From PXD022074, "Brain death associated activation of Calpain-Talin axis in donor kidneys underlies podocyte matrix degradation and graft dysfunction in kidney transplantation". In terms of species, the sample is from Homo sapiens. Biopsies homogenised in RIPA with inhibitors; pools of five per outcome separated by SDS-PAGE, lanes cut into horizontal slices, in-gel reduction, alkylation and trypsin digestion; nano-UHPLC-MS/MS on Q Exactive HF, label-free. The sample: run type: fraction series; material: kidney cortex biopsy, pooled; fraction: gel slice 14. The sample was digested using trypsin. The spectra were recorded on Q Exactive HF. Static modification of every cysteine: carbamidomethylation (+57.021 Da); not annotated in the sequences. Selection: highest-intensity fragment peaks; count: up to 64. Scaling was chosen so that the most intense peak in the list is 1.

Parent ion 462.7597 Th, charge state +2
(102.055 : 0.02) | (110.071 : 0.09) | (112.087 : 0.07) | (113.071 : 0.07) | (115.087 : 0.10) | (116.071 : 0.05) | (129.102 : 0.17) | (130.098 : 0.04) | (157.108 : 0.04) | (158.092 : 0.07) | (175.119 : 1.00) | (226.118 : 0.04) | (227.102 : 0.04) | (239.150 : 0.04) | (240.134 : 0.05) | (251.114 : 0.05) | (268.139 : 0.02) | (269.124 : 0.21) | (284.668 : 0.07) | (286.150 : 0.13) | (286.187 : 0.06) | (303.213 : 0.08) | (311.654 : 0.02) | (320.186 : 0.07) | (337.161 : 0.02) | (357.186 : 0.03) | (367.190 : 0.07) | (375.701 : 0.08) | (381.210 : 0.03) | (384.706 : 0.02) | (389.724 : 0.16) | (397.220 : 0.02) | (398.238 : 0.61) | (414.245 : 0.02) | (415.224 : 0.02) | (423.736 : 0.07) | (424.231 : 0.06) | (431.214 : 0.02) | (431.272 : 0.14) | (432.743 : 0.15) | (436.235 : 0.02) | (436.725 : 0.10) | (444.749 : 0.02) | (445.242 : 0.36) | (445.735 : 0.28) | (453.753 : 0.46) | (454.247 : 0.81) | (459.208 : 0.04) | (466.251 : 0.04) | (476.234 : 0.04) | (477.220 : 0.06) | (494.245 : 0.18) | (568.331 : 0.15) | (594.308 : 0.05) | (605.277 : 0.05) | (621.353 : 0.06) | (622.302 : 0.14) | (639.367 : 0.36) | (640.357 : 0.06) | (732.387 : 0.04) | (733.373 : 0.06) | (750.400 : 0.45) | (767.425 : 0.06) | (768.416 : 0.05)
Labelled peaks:
175.12 → y1 +R
303.21 → y2 +K
431.27 → y3 +Q
568.33 → y4 +H
284.67 → y4++
639.37 → y5 +A
320.19 → y5++
398.24 → y6++ +R
286.15 → b2 +ER
357.19 → b3 +A
494.25 → b4 +H
622.30 → b5 +Q
311.65 → b5++
750.40 → b6 +K
375.70 → b6++
157.11 → y1-H2O
158.09 → y1-NH3
286.19 → y2-NH3
414.25 → y3-NH3
389.72 → y6-NH3++
268.14 → b2-H2O
269.12 → b2-NH3
476.23 → b4-H2O
477.22 → b4-NH3
605.28 → b5-NH3
732.39 → b6-H2O
733.37 → b6-NH3
367.19 → b6-NH3++
102.06 → a1
466.25 → a4
594.31 → a5
453.75 → parent-H2O++
454.25 → parent-NH3++
337.16 → internal AHQ
110.07 → immonium H
112.09 → immonium R-NH3
Best candidate: ERAHQKR (confidence 99%)
Modified residues: none | Elemental formula: C37H65N17O11 | Precursor mass error: -0.1 ppm | Bond coverage: 6 of 6 | Source protein: Na(+)/H(+) exchange regulatory cofactor NHE-RF1 (NHERF1, O14745) | Location: 332-338 | Species: Homo sapiens | Precursor neutral mass: 923.505 Da | Residues whose order the peaks leave open: none